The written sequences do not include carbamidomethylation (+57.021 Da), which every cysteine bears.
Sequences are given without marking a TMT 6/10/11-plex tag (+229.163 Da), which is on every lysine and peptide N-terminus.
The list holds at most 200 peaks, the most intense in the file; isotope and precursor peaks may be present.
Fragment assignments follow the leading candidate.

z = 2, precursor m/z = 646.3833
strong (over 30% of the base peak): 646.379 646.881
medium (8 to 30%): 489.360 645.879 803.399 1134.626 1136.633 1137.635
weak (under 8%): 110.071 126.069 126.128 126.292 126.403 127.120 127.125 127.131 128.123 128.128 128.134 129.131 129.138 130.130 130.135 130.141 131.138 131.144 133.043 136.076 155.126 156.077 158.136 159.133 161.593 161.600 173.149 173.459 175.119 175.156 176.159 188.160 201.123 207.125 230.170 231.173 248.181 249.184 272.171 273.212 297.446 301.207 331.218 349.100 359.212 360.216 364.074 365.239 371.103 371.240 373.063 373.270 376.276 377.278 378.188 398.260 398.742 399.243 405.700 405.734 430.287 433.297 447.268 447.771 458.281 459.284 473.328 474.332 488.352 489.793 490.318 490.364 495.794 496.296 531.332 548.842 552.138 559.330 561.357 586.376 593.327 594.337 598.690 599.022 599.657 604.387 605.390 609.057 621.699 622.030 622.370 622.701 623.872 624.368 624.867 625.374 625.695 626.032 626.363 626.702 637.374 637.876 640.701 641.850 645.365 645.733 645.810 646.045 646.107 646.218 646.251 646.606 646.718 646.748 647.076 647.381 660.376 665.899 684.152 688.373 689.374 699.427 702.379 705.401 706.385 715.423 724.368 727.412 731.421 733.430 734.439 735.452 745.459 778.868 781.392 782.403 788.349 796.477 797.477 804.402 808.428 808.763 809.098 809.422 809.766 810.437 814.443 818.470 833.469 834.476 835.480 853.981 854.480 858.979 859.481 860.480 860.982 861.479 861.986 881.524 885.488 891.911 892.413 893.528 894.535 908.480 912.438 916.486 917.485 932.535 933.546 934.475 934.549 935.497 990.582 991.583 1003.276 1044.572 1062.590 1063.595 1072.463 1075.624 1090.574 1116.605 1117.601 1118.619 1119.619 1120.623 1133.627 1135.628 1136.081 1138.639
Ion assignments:
* 376.276 = y1
* 489.360 = y2
* 604.387 = y3
* 733.430 = y4
* 834.476 = y5
* 933.546 = y6
* 359.212 = b1
* 458.281 = b2
* 559.330 = b3
* 688.373 = b4
* 803.399 = b5
* 916.486 = b6
* 586.376 = y3-18
* 715.423 = y4-18
* 331.218 = a1
* 430.287 = a2
* 531.332 = a3
* 660.376 = a4
* 637.374 = prec-18^2
* 646.379 = prec^2
* 230.170 = tag ion
* 126.128 = reporter
* 127.120 = reporter
* 127.125 = reporter
* 127.131 = reporter
* 128.123 = reporter
* 128.128 = reporter
* 128.134 = reporter
* 129.131 = reporter
* 129.138 = reporter
* 130.130 = reporter
* 130.135 = reporter
* 130.141 = reporter
* 131.138 = reporter
* 131.144 = reporter
* 231.173 = tag ion iso1
* 360.216 = b1 iso1
* 377.278 = y1 iso1
* 459.284 = b2 iso1
* 490.364 = y2 iso1
* 605.390 = y3 iso1
* 637.876 = prec-18^2 iso1
* 689.374 = b4 iso1
* 734.439 = y4 iso1
* 804.402 = b5 iso1
* 835.480 = y5 iso1
* 917.485 = b6 iso1
* 934.549 = y6 iso1
Proposed peptide: EVTEDLK
Confidence: confident, 99%
Modified residues: only the fixed ones
Elemental formula: C51[13C]8H100N10[15N]2O19
Calculated mass: 1290.7437 Da
Mass error: +6.5 ppm
Matched intensity: 52%
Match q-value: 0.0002
Protein: EF-hand calcium-binding domain-containing protein 5 (EFCAB5, A4FU69)
Protein's organism: Homo sapiens
Stretches of unproven order: none

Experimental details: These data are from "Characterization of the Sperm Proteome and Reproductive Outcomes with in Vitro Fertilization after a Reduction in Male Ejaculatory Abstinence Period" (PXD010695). The sample was taken from Homo sapiens. The digesting enzyme was trypsin. Instrument used: Orbitrap Fusion. Fragmentation used: HCD.